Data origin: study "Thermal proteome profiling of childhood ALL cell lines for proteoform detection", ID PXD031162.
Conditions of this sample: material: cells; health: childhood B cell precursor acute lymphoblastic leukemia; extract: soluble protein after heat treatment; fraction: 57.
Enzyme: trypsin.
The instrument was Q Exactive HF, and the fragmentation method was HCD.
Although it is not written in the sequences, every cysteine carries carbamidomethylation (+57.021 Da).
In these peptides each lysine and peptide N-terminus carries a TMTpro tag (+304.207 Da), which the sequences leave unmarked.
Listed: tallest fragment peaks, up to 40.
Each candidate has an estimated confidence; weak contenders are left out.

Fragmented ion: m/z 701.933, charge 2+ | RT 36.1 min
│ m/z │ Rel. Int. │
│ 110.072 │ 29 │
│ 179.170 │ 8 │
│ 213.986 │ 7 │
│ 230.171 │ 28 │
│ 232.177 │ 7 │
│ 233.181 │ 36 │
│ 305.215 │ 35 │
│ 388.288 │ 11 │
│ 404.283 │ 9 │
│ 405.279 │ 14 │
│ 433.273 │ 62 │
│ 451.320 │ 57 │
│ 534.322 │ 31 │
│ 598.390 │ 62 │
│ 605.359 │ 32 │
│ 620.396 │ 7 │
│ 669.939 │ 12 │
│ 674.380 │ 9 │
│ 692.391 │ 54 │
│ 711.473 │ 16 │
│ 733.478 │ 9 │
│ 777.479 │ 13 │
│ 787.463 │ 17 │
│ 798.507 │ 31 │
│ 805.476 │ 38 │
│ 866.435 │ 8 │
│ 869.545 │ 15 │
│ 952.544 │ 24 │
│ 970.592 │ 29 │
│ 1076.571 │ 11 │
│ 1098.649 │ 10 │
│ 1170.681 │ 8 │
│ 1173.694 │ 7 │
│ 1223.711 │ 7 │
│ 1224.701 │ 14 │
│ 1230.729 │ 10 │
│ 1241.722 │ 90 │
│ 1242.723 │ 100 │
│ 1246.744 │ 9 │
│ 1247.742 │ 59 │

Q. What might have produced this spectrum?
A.
#1 QTASIFK (prob. 0.99)

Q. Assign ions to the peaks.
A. 305.22: tag ion; 405.28: a1; 433.27: b1; 451.32: y1; 534.32: b2; 598.39: y2; 605.36: b3; 674.38: b4-H2O; 692.39: b4; 711.47: y3; 777.48: a5; 787.46: b5-H2O; 798.51: y4; 805.48: b5; 869.55: y5; 952.54: b6; 970.59: y6

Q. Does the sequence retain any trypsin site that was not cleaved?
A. No missed cleavages.

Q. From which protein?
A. Methyl-CpG-binding domain protein 2 (MBD2, Q9UBB5), residues 247 to 253; number of other genes with the same peptide: 1.

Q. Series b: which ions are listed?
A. b1, b2, b3, b4, b5 and b6.